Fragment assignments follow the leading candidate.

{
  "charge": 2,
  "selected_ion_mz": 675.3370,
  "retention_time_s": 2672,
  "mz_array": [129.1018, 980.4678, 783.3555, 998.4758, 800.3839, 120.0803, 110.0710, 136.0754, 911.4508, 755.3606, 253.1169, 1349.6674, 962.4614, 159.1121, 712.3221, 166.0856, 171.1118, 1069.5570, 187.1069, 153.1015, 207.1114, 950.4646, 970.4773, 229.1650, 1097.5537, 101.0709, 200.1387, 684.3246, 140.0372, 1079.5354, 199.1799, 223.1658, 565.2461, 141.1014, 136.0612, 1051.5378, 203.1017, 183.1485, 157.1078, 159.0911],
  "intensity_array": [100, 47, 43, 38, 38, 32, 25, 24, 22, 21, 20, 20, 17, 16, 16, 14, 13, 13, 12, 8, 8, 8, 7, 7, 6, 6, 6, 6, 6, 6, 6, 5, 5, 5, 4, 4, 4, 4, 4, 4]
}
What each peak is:
| m/z | ion |
|---|---|
| 166.0856 | y1 |
| 253.1169 | y2 |
| 565.2461 | b5 |
| 712.3221 | b6 |
| 783.3555 | b7 |
| 911.4508 | b8 |
| 998.4758 | b9 |
| 1097.5537 | b10 |
| 980.4678 | b9-H2O |
| 1079.5354 | b10-H2O |
| 684.3246 | a6 |
| 755.3606 | a7 |
| 1069.5570 | a10 |
| 1349.6674 | prec |
| 159.1121 | internal SV-CO |
| 187.1069 | internal SV |
| 200.1387 | internal AK |
| 120.0803 | imm F |
| 136.0754 | imm Y |
First choice: RYMGGFAKSVSF
Conf.: high
Monoisotopic mass: 1348.6598 Da
Error: -0.3 ppm
Share of listed intensity explained: 57%
Bonds covered: 7 of 11
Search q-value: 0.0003
Precursor neutral mass: 1348.659 Da
Stretches of unproven order: R1-G5

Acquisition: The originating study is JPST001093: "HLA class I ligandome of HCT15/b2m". Taxon: Homo sapiens. Immunopeptidomics study profiling the HLA class I ligandome (peptides presented by HLA class I) of the colorectal cancer cell line HCT15 carrying beta-2-microglobulin (HCT15/b2m). HLA class I complexes were immunoprecipitated with the W6/32 antibody and the eluted peptides analysed by LC-MS/MS; a single run is deposited. Sample preparation did not include digestion with a protease. Instrument of acquisition: Q Exactive.